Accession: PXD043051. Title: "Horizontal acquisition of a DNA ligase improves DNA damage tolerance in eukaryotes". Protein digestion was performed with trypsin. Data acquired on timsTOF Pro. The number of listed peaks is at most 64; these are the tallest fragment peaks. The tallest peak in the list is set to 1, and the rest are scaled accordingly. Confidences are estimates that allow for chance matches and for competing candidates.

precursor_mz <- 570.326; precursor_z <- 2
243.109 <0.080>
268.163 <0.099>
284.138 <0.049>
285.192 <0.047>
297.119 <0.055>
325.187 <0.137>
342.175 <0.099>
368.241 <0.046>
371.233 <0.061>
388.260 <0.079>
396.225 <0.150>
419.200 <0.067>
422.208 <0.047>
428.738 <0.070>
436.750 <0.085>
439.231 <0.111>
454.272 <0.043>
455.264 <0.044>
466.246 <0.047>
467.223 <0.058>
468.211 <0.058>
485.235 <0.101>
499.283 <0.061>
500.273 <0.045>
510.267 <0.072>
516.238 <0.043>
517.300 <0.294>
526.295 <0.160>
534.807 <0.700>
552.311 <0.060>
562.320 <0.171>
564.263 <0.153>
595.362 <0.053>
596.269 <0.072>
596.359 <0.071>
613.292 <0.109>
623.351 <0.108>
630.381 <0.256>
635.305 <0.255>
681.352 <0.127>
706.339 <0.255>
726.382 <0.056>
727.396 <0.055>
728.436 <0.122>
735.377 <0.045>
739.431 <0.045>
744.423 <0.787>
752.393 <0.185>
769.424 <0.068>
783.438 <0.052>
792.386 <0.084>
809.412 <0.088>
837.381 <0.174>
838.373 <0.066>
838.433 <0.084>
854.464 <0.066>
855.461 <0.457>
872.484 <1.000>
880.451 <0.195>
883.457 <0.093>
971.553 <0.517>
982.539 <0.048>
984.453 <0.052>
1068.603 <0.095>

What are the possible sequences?
APVQNIEQLK
Confidence: firm

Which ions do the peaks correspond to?
388.26 → y3
517.30 → y4
630.38 → y5
744.42 → y6
872.48 → y7
436.75 → y7++
971.55 → y8
1068.60 → y9
534.81 → y9++
268.16 → b3
396.23 → b4
510.27 → b5
623.35 → b6
752.39 → b7
880.45 → b8
371.23 → y3-NH3
499.28 → y4-H2O
500.27 → y4-NH3
727.40 → y6-NH3
854.46 → y7-H2O
855.46 → y7-NH3
526.30 → y9-NH3++
735.38 → b7-NH3
243.11 → internal QN
325.19 → internal PVQ
342.18 → internal VQN
439.23 → internal PVQN
455.26 → internal VQNI
485.24 → internal QNIE
552.31 → internal PVQNI
681.35 → internal PVQNIE

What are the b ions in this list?
b3, b4, b5, b6, b7 and b8.

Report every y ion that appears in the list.
y3, y4, y5, y6, y7, y8 and y9.

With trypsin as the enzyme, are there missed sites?
None were missed.